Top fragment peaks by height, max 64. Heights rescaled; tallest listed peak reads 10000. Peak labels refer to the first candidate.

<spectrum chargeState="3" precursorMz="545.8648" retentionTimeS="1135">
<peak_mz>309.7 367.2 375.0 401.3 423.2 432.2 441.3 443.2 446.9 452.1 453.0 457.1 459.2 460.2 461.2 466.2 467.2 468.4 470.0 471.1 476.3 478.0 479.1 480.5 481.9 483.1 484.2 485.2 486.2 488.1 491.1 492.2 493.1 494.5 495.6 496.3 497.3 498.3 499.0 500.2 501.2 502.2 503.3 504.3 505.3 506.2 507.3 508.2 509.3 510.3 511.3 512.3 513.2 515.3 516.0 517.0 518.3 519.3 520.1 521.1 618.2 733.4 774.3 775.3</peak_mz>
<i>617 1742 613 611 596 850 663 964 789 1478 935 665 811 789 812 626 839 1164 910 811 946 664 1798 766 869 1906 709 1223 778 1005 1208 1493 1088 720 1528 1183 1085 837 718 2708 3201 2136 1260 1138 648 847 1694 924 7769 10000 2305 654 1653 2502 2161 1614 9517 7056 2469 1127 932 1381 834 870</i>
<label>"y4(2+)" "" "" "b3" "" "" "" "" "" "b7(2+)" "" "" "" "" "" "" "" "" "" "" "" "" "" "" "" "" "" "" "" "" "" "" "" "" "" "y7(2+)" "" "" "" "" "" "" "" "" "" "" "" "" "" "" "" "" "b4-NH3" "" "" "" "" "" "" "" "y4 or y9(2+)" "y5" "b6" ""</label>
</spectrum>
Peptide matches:
1. DREEDEEDAY(ph)ER - strong
Theoretical neutral mass: 1634.5734 Da; Precursor mass error: -0.5 ppm; Intensity explained: 8%; Bond coverage: 5 of 11; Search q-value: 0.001; Protein: RNA-binding protein 25 (RBM25, P49756); Protein positions: 432-443; Organism: Homo sapiens

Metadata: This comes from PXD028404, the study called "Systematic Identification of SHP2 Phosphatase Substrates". Material from Homo sapiens was analysed. The study identifies direct substrates of the tyrosine phosphatase SHP2 (PTPN11) by combining three phosphoproteomic experiments in SHP2-knockout HEK293 cells re-expressing wild-type or substrate-trapping (C459S/D425A) SHP2 after EGF stimulation. The experiments are pull-down of the trapping mutant complex, global phosphotyrosine profiling, and an in vitro dephosphorylation assay of vanadate-released trapped substrates. DOK1 pull-downs were used for validation. EGF-stimulated HEK293 cells; tryptic digestion; phosphopeptides enriched by PolyMAC after immunoprecipitation, or by PT66 pY antibody plus PolyMAC for global analysis; LC-MS/MS on LTQ Orbitrap Velos; Proteome Discoverer 2.2. Conditions of this sample: strain: HEK293 SHP2 knockout; material: cells; genotype: wild-type SHP2; treatment: EGF; extract: global, PT66 phosphotyrosine antibody and PolyMAC enrichment. Proteins were proteolysed with trypsin. MS/MS on LTQ Orbitrap Velos, fragmentation by CID. Fragments were measured at unit resolution, so match them within 0.5 m/z.